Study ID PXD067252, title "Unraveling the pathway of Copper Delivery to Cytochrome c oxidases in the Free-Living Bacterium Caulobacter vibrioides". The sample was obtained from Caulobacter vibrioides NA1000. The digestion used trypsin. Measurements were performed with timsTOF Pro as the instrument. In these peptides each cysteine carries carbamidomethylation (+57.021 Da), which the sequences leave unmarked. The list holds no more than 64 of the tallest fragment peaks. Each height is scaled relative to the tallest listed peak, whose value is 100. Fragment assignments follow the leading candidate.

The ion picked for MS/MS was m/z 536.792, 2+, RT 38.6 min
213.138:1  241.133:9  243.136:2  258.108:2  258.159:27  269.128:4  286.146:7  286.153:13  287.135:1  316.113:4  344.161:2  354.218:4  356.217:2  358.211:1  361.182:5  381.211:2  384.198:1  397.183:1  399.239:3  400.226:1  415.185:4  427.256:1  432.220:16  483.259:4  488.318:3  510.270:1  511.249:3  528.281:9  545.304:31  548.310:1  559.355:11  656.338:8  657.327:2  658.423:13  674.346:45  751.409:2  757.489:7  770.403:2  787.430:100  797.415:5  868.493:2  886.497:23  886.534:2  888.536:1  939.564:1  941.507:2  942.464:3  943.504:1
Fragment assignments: y3 = 361.18, y4 = 432.22, y5 = 545.30, y6 = 674.35, y7 = 787.43, y8 = 886.50, b2 = 286.15, b3 = 399.24, b4 = 528.28, y6-H2O = 656.34, y7-NH3 = 770.40, y8-H2O = 868.49, b4-H2O = 510.27, a2 = 258.16, AAD internal = 258.11, IEL internal = 356.22, IELA internal = 427.26
First choice: WVIELAADR (99%)
Modified residues: none
Elemental formula: C49H77N13O14
Theoretical neutral mass: 1071.5713 Da
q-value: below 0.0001
From protein: Ribonucleoside-diphosphate reductase (CCNA_03607, A0A0H3CC10)
Protein positions: 539-547
Observed mass: 1071.569 Da